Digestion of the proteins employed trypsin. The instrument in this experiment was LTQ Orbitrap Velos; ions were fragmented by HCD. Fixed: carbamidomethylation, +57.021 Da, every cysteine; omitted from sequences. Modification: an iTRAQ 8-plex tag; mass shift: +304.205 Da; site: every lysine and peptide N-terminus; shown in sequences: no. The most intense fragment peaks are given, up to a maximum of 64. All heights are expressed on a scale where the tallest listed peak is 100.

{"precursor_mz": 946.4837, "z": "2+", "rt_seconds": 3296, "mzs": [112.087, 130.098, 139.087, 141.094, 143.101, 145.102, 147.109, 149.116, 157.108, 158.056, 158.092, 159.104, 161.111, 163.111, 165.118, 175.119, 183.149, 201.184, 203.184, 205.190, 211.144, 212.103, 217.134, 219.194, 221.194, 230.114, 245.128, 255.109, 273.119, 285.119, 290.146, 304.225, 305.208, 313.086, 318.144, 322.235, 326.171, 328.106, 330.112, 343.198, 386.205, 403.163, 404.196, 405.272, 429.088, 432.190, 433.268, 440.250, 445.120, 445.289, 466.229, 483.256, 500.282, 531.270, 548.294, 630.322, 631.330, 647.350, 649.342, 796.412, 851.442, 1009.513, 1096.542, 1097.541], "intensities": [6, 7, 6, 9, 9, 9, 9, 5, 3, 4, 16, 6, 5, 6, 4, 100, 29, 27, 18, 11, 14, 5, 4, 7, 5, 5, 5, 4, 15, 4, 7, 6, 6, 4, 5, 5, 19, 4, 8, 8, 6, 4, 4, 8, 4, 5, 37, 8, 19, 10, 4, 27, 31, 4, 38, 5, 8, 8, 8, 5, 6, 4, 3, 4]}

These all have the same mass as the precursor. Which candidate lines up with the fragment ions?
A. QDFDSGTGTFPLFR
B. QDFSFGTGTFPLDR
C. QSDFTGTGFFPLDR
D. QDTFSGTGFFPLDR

D, QDTFSGTGFFPLDR. Matched b and y ions by option: 3 for A, 6 for B, 7 for C and 11 for D.

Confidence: 90%
Fragment annotation: {"imm. R-17": 112.09, "y1-18": 157.11, "y1-17": 158.09, "y1": 175.12, "internal-PL-28": 183.15, "internal-PL": 211.14, "internal-FP-28": 217.13, "internal-FP": 245.13, "y2-17": 273.12, "y2": 290.15, "tag ion": 305.21, "internal-PLD": 326.17, "y3-17": 386.21, "a1": 405.27, "b1": 433.27, "y4-17": 483.26, "y4": 500.28, "b2-17": 531.27, "b2": 548.29, "y5-17": 630.32, "b3-18": 631.33, "y5": 647.35, "b3": 649.34, "b4": 796.41, "y7": 851.44, "y9": 1009.51, "y10": 1096.54, "y10 iso1": 1097.54}